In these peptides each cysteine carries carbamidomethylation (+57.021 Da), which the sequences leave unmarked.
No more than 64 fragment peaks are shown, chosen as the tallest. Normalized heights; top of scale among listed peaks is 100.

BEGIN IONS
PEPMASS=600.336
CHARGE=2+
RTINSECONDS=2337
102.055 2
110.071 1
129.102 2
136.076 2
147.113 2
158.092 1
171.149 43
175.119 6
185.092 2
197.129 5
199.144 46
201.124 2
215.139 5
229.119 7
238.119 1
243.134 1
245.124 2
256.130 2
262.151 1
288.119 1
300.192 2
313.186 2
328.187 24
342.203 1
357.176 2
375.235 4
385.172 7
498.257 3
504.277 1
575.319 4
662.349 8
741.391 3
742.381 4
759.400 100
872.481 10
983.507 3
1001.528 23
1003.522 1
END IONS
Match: VVEIPSAEISR
ID confidence: 99%
Elemental formula: C52H90N14O18 | Theoretical neutral mass: 1198.6558 Da | Bonds covered: 9 of 10 | Residues whose order the peaks leave open: none
Matched peaks: 102.055 -> Imm-E | 158.092 -> y1-NH3 | 171.149 -> a2 | 175.119 -> y1 | 185.092 -> internal PS | 199.144 -> b2 | 201.124 -> internal IS | 215.139 -> internal EI-CO | 229.119 -> internal VE | 238.119 -> internal PSA-H2O | 243.134 -> internal EI | 245.124 -> y2-NH3 | 256.130 -> internal PSA | 262.151 -> y2 | 288.119 -> internal SAE | 300.192 -> a3 | 328.187 -> b3 | 342.203 -> internal VEI | 375.235 -> y3 | 385.172 -> internal PSAE | 498.257 -> internal PSAEI | 504.277 -> y4 | 575.319 -> y5 | 662.349 -> y6 | 741.391 -> y7-H2O | 759.400 -> y7 | 872.481 -> y8 | 1001.528 -> y9

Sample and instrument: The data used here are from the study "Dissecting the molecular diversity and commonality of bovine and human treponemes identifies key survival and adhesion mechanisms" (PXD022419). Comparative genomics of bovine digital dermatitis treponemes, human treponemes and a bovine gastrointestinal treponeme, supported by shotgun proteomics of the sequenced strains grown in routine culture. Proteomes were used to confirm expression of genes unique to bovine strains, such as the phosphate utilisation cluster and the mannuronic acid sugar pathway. Sample conditions: organism: Treponema pedis; material: cell pellet. The digest was prepared with trypsin. Acquired on Q Exactive.